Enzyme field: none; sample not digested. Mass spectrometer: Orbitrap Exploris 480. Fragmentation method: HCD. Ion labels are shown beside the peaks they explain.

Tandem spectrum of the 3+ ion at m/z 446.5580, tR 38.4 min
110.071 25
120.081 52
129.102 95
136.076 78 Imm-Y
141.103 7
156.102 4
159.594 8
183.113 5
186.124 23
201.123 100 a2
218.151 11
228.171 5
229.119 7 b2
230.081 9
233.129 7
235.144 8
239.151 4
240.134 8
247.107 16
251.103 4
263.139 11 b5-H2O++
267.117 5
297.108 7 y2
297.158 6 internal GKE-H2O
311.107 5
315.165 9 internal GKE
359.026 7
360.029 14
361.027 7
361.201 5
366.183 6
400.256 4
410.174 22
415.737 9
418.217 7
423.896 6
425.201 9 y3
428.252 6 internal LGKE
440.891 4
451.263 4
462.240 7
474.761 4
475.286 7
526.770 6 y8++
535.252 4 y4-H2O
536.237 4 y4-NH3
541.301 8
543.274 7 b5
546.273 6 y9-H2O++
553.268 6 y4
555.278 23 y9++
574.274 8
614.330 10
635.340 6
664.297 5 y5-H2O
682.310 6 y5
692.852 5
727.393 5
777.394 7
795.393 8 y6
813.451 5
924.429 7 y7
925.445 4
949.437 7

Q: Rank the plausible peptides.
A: DLGKEIEQKYD (very strong, 99%)

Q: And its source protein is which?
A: Eukaryotic translation initiation factor 5A-1 (EIF5A, P63241, Homo sapiens), residues 118 to 128; number of other genes with the same peptide: 1.

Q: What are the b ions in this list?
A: b2 and b5.

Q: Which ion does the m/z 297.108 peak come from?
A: Ion: y2. m/z: 297.108. Corresponds to the last 2 residues (YD), charge 1+.

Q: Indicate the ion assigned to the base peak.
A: Ion a2 is the peak at m/z 201.123: the first 2 residues (DL), charge 1+, minus CO.